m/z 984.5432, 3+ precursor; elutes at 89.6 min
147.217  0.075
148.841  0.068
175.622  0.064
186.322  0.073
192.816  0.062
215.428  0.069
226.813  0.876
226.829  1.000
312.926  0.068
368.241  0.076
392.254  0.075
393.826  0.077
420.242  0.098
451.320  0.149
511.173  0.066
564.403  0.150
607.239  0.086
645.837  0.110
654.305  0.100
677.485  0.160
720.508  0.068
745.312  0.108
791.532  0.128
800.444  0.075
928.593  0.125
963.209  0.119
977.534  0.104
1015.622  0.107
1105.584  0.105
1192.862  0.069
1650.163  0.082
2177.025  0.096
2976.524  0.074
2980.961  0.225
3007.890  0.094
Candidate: [TMTpro]-DM[Oxidation]SPLLQNAEALSFVSHNLLK[TMTpro]
Certainty: 99%
Mods: a TMTpro tag on the N-terminus, oxidation on M2 and a TMTpro tag on K21; Formula: C119[13C]14H217N29[15N]4O39S; Share of listed intensity explained: 29%; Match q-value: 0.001; From protein: Adenine phosphoribosyltransferase (apt, Q6MPK7); Location: 22-42; Protein's organism: Bdellovibrio bacteriovorus; Residues whose order the peaks leave open: M2-S3, P4-L6, N8-V15
Labelled peaks:
y3+ 677.485
y2+ 564.403
y1+ 451.320
y4+ 791.532
y5+ 928.593
parent-CH4SO+++ 963.209
y6+ 1015.622
b7+ 1105.584
b6+ 977.534
b3+ 654.305
b1+ 420.242
a1+ 392.254
b5-CH4SO+ 800.444

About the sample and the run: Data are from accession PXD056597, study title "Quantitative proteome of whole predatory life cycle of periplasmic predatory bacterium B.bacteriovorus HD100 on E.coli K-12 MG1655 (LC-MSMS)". The sample comes from Bdellovibrio bacteriovorus HD100. Protein digestion was performed with trypsin. Source instrument: Orbitrap Fusion Lumos.